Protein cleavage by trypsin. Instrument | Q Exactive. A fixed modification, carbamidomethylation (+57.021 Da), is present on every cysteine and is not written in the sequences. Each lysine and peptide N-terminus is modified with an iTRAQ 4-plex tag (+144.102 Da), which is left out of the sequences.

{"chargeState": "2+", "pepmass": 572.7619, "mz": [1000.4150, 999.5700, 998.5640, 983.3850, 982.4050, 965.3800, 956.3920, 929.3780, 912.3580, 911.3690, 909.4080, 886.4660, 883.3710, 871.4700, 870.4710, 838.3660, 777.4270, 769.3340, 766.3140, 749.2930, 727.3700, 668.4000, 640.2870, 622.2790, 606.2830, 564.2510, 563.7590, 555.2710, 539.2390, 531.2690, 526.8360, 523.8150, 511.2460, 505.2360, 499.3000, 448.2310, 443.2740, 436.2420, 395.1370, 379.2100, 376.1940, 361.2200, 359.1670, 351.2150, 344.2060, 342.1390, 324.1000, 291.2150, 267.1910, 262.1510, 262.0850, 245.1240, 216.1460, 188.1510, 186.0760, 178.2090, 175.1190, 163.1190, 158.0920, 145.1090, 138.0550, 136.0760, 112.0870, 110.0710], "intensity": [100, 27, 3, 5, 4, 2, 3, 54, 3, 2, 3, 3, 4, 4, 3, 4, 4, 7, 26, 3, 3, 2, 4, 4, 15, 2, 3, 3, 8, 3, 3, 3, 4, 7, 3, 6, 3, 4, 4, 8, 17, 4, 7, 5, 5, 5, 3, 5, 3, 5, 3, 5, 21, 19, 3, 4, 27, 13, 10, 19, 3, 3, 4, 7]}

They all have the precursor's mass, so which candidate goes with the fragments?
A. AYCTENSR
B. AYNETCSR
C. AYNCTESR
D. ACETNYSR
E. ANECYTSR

A, i.e. AYCTENSR.

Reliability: confident, 99%
Explained peaks: {"112.0870": "R-17 immonium", "136.0760": "Y immonium", "145.1090": "whole tag", "158.0920": "y1-17", "175.1190": "y1", "188.1510": "a1", "216.1460": "b1", "245.1240": "y2-17", "262.0850": "int(CT)", "262.1510": "y2", "324.1000": "int(YC)", "351.2150": "a2", "359.1670": "y3-17", "376.1940": "y3", "379.2100": "b2", "505.2360": "y4", "511.2460": "a3", "539.2390": "b3", "563.7590": "prec-18^2", "564.2510": "prec-17^2", "606.2830": "y5", "622.2790": "b4-18", "640.2870": "b4", "749.2930": "y6-17", "766.3140": "y6", "769.3340": "b5", "883.3710": "b6", "911.3690": "y7-18", "912.3580": "y7-17", "929.3780": "y7"}